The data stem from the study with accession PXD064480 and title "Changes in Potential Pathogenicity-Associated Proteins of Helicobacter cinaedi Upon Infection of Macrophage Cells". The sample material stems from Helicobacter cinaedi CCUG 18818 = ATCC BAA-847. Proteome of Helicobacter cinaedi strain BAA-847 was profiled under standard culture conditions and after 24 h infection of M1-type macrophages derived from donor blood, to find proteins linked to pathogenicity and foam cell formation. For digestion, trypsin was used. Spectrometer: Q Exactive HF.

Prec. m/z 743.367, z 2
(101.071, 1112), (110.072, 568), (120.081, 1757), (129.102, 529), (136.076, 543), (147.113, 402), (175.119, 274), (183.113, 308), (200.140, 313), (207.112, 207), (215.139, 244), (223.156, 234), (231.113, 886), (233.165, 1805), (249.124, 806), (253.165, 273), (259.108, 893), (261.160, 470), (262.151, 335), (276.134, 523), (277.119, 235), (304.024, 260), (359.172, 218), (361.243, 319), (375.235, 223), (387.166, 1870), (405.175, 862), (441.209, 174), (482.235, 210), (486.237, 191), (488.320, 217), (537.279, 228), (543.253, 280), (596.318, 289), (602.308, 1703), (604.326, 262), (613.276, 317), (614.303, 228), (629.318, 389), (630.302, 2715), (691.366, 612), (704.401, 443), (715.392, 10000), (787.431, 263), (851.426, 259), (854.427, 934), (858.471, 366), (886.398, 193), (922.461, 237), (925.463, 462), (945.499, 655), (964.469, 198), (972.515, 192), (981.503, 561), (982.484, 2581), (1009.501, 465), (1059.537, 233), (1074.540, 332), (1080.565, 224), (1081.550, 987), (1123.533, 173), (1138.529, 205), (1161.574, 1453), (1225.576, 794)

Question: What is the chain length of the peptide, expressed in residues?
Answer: 13 residues.

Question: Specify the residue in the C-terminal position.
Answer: Arginine, i.e. R.

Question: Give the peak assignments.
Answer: y_1+ 175.119 | y_2+ 262.151 | y_3+ 375.235 | y_4+ 488.320 | y_6+ 704.401 | y_7+ 851.426 | y_8+ 922.461 | y_9+ 1009.501 | y_11+ 1225.576 | b_2+ 261.160 | y_7-CH4SO+ 787.431 | y_8-CH4SO+ 858.471 | y_9-CH4SO+ 945.499 | y_10-CH4SO+ 1074.540 | y_11-CH4SO+ 1161.574 | a_2+ 233.165 | imm F 120.081

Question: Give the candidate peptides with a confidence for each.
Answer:
#1 FISESAM[+15.9949]SELISR | 0.99

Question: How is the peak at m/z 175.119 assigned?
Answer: m/z 175.119: y_1+, the last residue (R), charge 1+.

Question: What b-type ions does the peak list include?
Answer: b2.

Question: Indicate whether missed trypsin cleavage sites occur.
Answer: Zero.